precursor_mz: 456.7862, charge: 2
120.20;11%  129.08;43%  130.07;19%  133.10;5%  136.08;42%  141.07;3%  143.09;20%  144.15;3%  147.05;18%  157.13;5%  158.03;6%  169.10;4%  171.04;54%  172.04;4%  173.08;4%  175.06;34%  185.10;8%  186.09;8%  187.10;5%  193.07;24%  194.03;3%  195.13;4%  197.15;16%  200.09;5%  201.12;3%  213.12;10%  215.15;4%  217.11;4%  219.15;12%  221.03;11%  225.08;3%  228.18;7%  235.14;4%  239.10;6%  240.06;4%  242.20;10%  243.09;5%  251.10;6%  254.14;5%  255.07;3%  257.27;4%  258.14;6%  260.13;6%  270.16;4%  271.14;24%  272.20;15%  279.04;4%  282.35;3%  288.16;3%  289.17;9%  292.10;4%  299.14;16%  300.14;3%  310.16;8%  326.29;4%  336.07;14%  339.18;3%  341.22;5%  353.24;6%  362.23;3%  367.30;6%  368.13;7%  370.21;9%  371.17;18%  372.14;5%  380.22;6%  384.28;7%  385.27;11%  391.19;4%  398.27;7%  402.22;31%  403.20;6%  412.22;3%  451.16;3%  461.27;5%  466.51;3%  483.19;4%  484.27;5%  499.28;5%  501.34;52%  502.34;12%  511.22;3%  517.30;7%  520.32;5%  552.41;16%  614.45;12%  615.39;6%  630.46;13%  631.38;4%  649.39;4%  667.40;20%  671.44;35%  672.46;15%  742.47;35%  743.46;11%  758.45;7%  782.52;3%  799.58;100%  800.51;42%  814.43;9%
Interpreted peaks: a2 = 143.09, y1-H2O = 157.13, b2 = 171.04, y1 = 175.06, b3 = 242.20, y2-H2O or a4 = 271.14, y2 = 289.17, b4 = 299.14, y3-NH3 = 385.27, y3 = 402.22, y3 M+1 = 403.20, b5 = 412.22, y4-NH3 = 484.27, y4 = 501.34, y4 M+1 = 502.34, b6 = 511.22, y5 = 614.45, y5 M+1 = 615.39, y6 = 671.44, y6 M+1 = 672.46, y7 = 742.47, y7 M+1 = 743.46, y8 = 799.58, y8 M+1 = 800.51
Top hit: IGAGLVLNR, probability 99%
Modified residues: none | Elemental formula: C40H73N13O11 | Calculated monoisotopic mass: 911.5553 Da | Share of listed intensity explained: 48% | Backbone bonds with an ion: 8 of 8 | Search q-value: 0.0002 | Precursor neutral mass: 911.558 Da | Order not fixed by the main ion series: none

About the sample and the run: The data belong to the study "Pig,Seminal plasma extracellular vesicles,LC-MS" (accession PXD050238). Taxonomy: Sus scrofa domesticus. The sample: strain: Yorkshire; material: seminal plasma extracellular vesicles; extract: ultracentrifugation-isolated vesicles, urea lysis, FASP trypsin digest. The protein sample was treated with trypsin for digestion. Spectra from Orbitrap Fusion, fragmentation method HCD. Fragments were measured at unit resolution, so match them within 0.5 m/z.